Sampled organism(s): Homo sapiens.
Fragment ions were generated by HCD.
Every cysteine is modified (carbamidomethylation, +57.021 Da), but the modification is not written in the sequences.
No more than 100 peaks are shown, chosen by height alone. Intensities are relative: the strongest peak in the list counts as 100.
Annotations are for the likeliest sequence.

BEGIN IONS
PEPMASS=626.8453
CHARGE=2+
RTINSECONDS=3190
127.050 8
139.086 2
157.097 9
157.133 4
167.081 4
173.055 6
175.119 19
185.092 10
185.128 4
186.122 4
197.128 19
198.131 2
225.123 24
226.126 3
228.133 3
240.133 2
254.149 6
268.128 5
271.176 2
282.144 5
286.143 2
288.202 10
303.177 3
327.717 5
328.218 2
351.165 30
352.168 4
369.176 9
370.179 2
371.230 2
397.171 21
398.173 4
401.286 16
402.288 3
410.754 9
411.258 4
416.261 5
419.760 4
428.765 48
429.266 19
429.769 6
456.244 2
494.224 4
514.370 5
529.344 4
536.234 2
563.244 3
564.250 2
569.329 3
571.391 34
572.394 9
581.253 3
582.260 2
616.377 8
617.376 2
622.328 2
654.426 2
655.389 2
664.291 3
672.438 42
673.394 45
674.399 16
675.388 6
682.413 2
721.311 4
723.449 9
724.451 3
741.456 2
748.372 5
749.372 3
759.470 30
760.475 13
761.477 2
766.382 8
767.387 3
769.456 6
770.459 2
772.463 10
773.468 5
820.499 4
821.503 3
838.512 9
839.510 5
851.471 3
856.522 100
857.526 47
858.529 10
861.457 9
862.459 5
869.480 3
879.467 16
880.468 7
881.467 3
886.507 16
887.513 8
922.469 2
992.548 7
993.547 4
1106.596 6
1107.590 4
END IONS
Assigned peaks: 175.119 is y1, 288.202 is y2, 401.286 is y3, 514.370 is y4, 571.391 is y5, 672.438 is y6, 759.470 is y7, 856.522 is y8, 428.765 is y8++, 225.123 is b2, 282.144 is b3, 397.171 is b4, 494.224 is b5, 581.253 is b6, 271.176 is y2-NH3, 654.426 is y6-H2O, 327.717 is y6-H2O++, 741.456 is y7-H2O, 371.230 is y7-H2O++, 838.512 is y8-H2O, 419.760 is y8-H2O++, 563.244 is b6-H2O, 664.291 is b7-H2O, 721.311 is b8-H2O, 197.128 is a2, 254.149 is a3, 369.176 is a4, 157.097 is internal PS-CO, 167.081 is internal PS-H2O, 173.055 is internal GD, 185.092 is internal PS, 456.244 is internal PSTGL, 569.329 is internal PSTGLL, 198.131 is a2 iso1, 226.126 is b2 iso1, 328.218 is y6-H2O++ iso1, 370.179 is a4 iso1, 398.173 is b4 iso1, 402.288 is y3 iso1, 429.266 is y8++ iso1, 429.769 is y8++ iso2, 572.394 is y5 iso1, 760.475 is y7 iso1, 761.477 is y7 iso2, 839.510 is y8-H2O iso1, 857.526 is y8 iso1, 858.529 is y8 iso2
Ranking:
1. [Gln->pyro-Glu]-QLGDPSTGLLIR: confident
PTMs: cyclisation to pyroglutamate on the N-terminus
Calculated mass: 1251.6823 Da
Mass error: -5.0 ppm
Intensity explained: 64%
Source protein: tRNA 2'-phosphotransferase 1 (TRPT1, Q86TN4)
Residues: 90-101